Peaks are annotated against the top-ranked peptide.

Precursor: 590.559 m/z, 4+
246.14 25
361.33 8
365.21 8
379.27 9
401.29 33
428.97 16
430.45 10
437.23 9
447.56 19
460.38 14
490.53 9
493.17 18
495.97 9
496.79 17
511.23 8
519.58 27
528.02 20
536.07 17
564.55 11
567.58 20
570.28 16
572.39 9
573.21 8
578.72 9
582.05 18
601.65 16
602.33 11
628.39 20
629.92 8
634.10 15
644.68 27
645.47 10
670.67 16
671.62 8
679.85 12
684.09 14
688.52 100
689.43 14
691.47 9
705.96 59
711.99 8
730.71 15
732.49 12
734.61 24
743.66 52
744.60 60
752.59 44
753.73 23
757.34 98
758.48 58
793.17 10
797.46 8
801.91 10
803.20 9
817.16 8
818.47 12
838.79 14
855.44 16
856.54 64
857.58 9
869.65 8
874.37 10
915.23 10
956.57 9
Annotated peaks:
246.14	y(2)
361.33	y(3)
460.38	y(4)
797.46	y(7)
401.29	y(11)(3+)
688.52	y(13)(2+)
752.59	y(14)(2+)
801.91	y(15)(2+)
757.34	b(6)
379.27	b(6)(2+)
856.54	b(7)
428.97	b(7)(2+)
628.39	b(11)(2+)
838.79	b(15)(2+)
758.48	b(6) 13C
857.58	b(7) 13C
Leading candidate: [Carbamidomethyl]-LDRDSLVQSSPHVALSHVDAR, 0.25 / LDRD[Carbamidomethyl]SLVQSSPHVALSHVDAR, 0.15 / LD[Carbamidomethyl]RDSLVQSSPHVALSHVDAR, 0.15
Measured neutral mass: 2358.207 Da

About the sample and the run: Species of origin: Canis lupus familiaris. Conditions of this sample: strain: MDCK; material: extracellular vesicles from conditioned medium; medium: MEM with 5% exosome-depleted FBS; extract: ultracentrifugation pellet, tryptic digest. The proteins underwent trypsin digestion. Which instrument? LTQ Orbitrap Elite. Expect fragment mass errors of up to 0.5 m/z.